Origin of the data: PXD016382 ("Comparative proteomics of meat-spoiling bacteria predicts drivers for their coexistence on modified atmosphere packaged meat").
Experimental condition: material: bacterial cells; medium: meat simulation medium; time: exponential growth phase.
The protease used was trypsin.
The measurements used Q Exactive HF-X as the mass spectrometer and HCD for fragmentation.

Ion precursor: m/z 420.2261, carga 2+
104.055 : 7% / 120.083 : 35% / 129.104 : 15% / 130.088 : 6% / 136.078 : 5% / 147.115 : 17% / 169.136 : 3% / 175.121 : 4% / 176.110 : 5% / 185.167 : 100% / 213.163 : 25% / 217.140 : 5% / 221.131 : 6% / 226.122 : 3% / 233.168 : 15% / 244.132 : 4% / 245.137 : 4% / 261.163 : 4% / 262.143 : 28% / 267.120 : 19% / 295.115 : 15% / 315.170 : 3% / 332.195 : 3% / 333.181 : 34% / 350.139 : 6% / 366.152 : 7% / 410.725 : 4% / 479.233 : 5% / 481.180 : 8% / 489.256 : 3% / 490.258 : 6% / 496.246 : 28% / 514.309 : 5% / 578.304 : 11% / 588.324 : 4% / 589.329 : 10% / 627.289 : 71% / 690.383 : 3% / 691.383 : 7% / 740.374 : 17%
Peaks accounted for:
104.055 → imm M
129.104 → y1-H2O
130.088 → y1-NH3
136.078 → imm Y
147.115 → y1
185.167 → a2
213.163 → b2
217.140 → int IM-CO
244.132 → y2-H2O
245.137 → int IM
262.143 → y2
267.120 → int MY-CO
295.115 → int MY
315.170 → y3-H2O
333.181 → y3
350.139 → int YAD
366.152 → int MYA
481.180 → int MYAD
489.256 → b4-H2O
496.246 → y4
578.304 → b5
627.289 → y5
740.374 → y6
Putative peptide: VIMYADK [0.99]
Formula: C38H62N8O11S; Calculated monoisotopic mass: 838.4259 Da; Intensity explained: 79%; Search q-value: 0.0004; Observed mass: 838.438 Da